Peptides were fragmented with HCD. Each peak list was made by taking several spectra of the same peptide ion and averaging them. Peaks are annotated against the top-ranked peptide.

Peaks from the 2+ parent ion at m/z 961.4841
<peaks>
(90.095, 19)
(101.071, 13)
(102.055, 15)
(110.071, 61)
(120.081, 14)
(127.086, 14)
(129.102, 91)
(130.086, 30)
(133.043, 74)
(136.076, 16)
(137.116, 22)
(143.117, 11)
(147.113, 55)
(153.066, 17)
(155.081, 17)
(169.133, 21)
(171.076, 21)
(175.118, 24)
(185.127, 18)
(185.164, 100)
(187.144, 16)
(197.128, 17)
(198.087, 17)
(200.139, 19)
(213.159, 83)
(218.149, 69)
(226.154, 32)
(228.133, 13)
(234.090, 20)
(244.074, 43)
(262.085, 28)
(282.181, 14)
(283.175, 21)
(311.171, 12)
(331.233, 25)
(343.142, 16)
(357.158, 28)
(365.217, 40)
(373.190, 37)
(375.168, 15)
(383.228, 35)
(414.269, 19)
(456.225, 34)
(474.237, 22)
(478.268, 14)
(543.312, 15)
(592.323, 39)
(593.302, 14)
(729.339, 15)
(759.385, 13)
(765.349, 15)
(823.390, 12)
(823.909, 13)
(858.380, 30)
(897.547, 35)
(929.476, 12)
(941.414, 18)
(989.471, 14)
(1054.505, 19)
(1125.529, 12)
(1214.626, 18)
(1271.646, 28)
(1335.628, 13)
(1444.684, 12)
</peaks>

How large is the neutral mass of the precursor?
Mass (neutral) 1920.954 Da, computed as (m/z − 1.00728) × 2.

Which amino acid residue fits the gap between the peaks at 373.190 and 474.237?
For a gap of 101.047, the match is threonine (T), with residue mass 101.048.

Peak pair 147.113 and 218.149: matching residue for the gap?
gap=71.036; residue=alanine (A); residue mass=71.037

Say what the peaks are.
- 185.164: a2+
- 129.102: y1-H2O+
- 213.159: b2+
- 133.043: immonium C(cam)
- 218.149: y2+
- 147.113: y1+
- 373.190: b3+
- 456.225: b4-H2O+
- 130.086: y1-NH3+
- 357.158: int. C[Carbamidomethyl]TI-H2O
- 1271.646: y12-CH4SO+
- 331.233: y3+
- 474.237: b4+
- 283.175: int. GPK
- 414.269: y4-CH4SO+
- 200.139: y2-H2O+
- 1214.626: y11-CH4SO+
- 543.312: y5-CH4SO+
- 102.055: immonium E
- 375.168: int. C[Carbamidomethyl]TI
- 989.471: y9-CH4SO+
- 478.268: y4+
- 759.385: y7-CH4SO+
- 929.476: parent-CH4SO++
- 1444.684: b13+
- 823.390: y7+

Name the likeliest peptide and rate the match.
{"IVC[Carbamidomethyl]TIGPKTESEEM[Oxidation]LAK": "almost certain"}

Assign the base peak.
Assignment for m/z 185.164: a2+, i.e. the first 2 residues (IV), charge 1+, minus CO.

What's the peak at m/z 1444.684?
What appears at m/z 1444.684 is b13+, namely the first 13 residues (IVCTIGPKTESEE), charge 1+.

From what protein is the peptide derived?
Pyruvate kinase I (pykF, P0AD61), residues 6 to 22.

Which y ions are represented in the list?
y1, y2, y3, y4 and y7.